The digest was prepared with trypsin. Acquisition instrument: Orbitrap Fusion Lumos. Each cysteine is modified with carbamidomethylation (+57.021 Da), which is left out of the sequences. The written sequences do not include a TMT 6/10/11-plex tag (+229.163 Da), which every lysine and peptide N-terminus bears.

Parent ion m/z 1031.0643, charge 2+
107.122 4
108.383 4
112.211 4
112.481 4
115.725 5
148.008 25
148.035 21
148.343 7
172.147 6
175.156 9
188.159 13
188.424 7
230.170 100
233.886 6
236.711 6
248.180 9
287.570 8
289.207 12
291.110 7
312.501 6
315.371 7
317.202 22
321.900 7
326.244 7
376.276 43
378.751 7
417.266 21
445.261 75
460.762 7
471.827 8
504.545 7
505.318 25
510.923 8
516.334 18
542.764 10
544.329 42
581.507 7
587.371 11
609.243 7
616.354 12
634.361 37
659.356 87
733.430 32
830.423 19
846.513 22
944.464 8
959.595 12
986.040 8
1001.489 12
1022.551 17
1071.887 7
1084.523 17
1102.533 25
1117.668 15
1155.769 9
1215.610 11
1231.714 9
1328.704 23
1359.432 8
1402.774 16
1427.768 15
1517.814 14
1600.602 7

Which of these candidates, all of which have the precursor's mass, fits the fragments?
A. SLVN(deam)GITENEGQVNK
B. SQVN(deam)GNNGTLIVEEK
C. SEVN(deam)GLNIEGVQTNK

SQVN(deam)GNNGTLIVEEK, listed as B.

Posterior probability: 0.99
Matched peaks:
mz,ion
230.170,intact tag
659.356,b4
445.261,b2
376.276,y1
544.329,b3
634.361,y3
733.430,y4
1102.533,b9
505.318,y2
1328.704,b11
317.202,b1
846.513,y5
417.266,a2
830.423,b6
516.334,a3
1084.523,b9-H2O
1022.551,precursor-NH3 2+
1402.774,y11
1427.768,b12
1117.668,y8
1517.814,y12
289.207,a1
959.595,y6
616.354,y9 2+
1001.489,b8
1215.610,b10
1231.714,y9
944.464,b7
326.244,int. LIV